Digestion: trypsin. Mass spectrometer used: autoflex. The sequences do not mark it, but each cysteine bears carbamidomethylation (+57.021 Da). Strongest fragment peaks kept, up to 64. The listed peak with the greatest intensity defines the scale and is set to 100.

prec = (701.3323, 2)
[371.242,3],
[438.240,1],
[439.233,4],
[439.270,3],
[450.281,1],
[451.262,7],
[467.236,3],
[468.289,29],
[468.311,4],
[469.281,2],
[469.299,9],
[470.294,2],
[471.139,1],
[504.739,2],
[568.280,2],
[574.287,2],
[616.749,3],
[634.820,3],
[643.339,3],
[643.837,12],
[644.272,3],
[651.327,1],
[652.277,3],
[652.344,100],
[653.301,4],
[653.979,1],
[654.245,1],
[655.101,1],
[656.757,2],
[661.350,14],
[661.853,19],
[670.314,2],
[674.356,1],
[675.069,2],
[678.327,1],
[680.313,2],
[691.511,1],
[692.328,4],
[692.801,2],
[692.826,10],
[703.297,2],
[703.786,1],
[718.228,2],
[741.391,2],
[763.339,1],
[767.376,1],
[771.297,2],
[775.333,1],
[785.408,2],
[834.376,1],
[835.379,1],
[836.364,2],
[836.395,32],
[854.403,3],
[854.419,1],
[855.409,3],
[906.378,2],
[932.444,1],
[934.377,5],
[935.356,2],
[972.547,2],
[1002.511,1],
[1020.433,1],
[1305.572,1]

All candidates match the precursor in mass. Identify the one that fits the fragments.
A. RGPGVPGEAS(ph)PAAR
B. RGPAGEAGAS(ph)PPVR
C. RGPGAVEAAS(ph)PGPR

Select B (RGPAGEAGAS(ph)PPVR). Totals of matched b and y ions: 1 for A, 9 for B and 1 for C.

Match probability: 99%
Peak assignments: 371.242 y3 | 439.233 b5 | 450.281 y4-H2O | 451.262 y4-NH3 | 467.236 b11-H3PO4++ | 468.289 y4 | 568.280 b6 | 574.287 y13-H3PO4++ | 652.344 p-H3PO4++ | 678.327 b8-H2O | 692.328 p-H2O++ | 692.826 p-NH3++ | 763.339 y7 | 767.376 b9 | 834.376 y8 | 836.395 b10-H3PO4 | 906.378 a10 | 934.377 b10 | 1020.433 y10